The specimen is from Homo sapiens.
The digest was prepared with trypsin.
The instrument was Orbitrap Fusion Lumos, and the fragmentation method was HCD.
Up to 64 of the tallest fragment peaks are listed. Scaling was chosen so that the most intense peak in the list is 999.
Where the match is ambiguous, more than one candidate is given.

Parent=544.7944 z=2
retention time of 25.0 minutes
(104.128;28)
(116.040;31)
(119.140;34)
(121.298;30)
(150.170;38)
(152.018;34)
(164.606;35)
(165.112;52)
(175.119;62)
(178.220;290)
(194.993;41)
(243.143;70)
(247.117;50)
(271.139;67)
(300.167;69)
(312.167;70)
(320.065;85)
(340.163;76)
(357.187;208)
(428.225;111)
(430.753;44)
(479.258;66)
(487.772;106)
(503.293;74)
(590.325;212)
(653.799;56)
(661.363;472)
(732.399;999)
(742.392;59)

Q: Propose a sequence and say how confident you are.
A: NK[GG]AASSIQR
How sure: 99%
Other possibilities: none in contention

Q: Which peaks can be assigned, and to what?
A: 175.119 y1, 503.293 y4, 590.325 y5, 661.363 y6, 732.399 y7, 487.772 y8²⁺, 357.187 b2, 428.225 b3, 243.143 y4-H2O²⁺, 479.258 y8-NH3²⁺, 340.163 b2-NH3